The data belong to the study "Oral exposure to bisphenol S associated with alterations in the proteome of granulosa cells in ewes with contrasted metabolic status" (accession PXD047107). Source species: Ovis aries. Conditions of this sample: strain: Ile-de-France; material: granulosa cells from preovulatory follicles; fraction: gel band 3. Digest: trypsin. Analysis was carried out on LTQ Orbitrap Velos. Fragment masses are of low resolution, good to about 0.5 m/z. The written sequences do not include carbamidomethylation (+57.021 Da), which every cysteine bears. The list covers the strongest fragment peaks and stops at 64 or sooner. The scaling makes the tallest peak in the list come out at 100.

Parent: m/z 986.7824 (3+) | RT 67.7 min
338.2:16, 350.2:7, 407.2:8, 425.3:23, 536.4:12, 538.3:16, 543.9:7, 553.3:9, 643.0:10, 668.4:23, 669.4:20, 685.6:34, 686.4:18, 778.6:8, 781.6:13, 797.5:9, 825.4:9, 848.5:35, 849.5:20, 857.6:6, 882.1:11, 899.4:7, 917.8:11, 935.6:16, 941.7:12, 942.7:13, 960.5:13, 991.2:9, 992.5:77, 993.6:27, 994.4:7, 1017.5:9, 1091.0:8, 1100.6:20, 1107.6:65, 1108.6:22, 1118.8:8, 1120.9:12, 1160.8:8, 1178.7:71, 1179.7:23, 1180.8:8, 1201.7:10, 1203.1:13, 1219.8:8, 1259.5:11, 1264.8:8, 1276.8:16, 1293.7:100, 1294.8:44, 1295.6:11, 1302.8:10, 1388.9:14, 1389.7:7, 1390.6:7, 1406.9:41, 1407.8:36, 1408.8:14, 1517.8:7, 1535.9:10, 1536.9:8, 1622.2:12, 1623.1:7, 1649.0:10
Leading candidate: QPESEDKYGTTTSQLDADGSYFLYSR
Confidence: 99%
Elemental formula: C128H188N32O49
Monoisotopic mass: 2957.3203 Da
Intensity explained: 64%
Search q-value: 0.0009
Observed mass: 2957.325 Da
Order taken from the database: Q1-E3, S4-L15, Y24-R26
Assigned peaks: {"1293.7": "y11", "992.5": "y8", "1178.7": "y10", "1107.6": "y9", "1294.8": "y11 M+1", "1406.9": "y12 or y25-H2O^2", "848.5": "y6", "685.6": "y5", "993.6": "y8 M+1", "425.3": "y3", "1179.7": "y10 M+1", "668.4": "y5-NH3 or b6-H2O", "1108.6": "y9 M+1", "849.5": "y6 M+1", "338.2": "b3-NH3", "935.6": "y7", "538.3": "y4", "960.5": "b8-NH3", "882.1": "b16-H2O^2", "917.8": "b17-H2O^2", "1302.8": "y23^2", "553.3": "b5-H2O", "1017.5": "b9-NH3", "797.5": "b7-NH3", "1160.8": "y10-H2O", "1517.8": "y13-NH3"}